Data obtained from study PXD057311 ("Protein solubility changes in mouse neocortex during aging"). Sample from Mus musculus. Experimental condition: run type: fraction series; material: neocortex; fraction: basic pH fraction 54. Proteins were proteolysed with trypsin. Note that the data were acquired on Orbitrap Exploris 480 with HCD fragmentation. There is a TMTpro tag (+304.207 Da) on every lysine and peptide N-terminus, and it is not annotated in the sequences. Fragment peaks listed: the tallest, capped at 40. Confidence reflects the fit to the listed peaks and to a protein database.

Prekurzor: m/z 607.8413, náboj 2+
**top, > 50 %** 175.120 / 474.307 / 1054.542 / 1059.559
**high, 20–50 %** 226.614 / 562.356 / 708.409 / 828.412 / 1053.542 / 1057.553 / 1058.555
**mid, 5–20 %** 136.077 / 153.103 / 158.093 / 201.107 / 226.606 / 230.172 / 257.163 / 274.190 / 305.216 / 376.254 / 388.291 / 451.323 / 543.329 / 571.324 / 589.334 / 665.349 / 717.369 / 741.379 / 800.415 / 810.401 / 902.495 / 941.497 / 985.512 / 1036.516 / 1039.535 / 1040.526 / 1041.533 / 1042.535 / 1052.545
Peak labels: y1 +R (175.120); y2 +V (274.190); y6 (708.409); b4 (665.349); b5 +Y (828.412); b6 +L (941.497); y1-NH3 (158.093); y2-NH3 (257.163); b5-H2O (810.401); a5 (800.415); immonium Y (136.077); cleaved tag (305.216)
Peptide call: SDGTYLVR, firm, 99%
Calculated mass: 1213.6627 Da | Precursor error: +4.4 ppm | Residues whose order the peaks leave open: S1-D2, G3-T4